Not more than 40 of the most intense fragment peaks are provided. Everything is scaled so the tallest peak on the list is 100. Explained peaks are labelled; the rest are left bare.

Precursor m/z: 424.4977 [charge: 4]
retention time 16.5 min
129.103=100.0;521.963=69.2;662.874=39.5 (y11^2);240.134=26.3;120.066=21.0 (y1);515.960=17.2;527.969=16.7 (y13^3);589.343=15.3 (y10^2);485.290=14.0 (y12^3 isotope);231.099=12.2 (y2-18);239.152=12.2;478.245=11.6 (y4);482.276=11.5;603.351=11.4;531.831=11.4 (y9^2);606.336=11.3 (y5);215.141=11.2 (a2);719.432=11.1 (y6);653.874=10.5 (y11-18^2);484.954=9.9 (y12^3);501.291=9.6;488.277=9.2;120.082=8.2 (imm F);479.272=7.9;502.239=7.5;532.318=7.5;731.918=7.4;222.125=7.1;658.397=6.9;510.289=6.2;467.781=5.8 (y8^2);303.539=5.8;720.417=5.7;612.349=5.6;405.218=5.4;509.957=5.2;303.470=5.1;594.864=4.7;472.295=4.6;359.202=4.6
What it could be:
- IEKFDKSKLKKTET (99%)
Modified residues: none
Calculated mass: 1693.9614 Da
Precursor error: +0.2 ppm
Share of listed intensity explained: 37%
Precursor neutral mass: 1693.962 Da

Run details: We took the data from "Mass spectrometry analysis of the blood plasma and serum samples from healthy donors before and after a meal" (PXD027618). The sample was taken from Homo sapiens. The sample: material: blood serum; clinical group: healthy; extract: endogenous peptides (below 10 kDa ultrafiltrate, C18 desalted). Enzyme field: none; sample not digested. MS instrument: Q Exactive HF.